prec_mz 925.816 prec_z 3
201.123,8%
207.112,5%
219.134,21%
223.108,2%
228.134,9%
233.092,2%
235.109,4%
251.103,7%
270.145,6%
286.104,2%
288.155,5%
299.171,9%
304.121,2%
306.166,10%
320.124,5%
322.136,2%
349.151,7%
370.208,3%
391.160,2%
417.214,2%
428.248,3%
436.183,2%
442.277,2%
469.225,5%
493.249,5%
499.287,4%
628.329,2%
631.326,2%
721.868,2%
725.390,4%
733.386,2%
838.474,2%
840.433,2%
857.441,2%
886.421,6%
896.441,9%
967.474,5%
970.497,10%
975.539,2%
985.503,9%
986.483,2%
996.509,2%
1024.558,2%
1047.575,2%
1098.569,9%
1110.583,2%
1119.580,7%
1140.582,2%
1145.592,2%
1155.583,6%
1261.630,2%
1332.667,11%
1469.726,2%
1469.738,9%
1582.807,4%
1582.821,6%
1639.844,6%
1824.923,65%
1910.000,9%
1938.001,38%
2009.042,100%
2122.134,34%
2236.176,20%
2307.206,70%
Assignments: y2 at 219.134, y3 at 306.166, y4 at 469.225, b4 at 428.248, b5 at 499.287, b6 at 628.329, b9 at 886.421, b10 at 985.503, b10²⁺ at 493.249, b11 at 1098.569, b12 at 1261.630, b12²⁺ at 631.326, b13 at 1332.667, b14 at 1469.738, b15 at 1582.821, b16 at 1639.844, b18 at 1824.923, b19 at 1938.001, b20 at 2009.042, b21 at 2122.134, b22 at 2236.176, b23 at 2307.206, y2-H2O at 201.123, y3-H2O at 288.155, y11-NH3 at 1119.580, b10-H2O at 967.474, b17-NH3²⁺ at 840.433, b20-NH3²⁺ at 996.509, b23-NH3²⁺ at 1145.592, a19 at 1910.000, YA-CO internal at 207.112, YS-CO internal at 223.108, LN internal at 228.134, YS-H2O internal at 233.092, YA internal at 235.109, YS internal at 251.103, GQL internal at 299.171, NAY internal at 349.151, GQLA internal at 370.208, NAYS internal at 436.183
Best candidate: KGELAEGSNVLYAHLGGQLALNAYSSL (confident)
Mods: none
Chemical formula: C123H195N33O40
Calculated monoisotopic mass: 2774.4239 Da
Intensity explained: 87%
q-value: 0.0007
Observed mass: 2774.426 Da

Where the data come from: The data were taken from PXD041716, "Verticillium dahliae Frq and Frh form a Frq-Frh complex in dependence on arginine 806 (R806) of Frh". Derived from Verticillium dahliae JR2. The sample: strain: JR2; material: mycelium; medium: simulated xylem medium; time: 2 days; extract: GFP pull-down eluate. Digestion: trypsin. Measurements were performed with Q Exactive HF as the instrument. Fragment m/z values are singly charged equivalents where a charge could be assigned, and as recorded otherwise.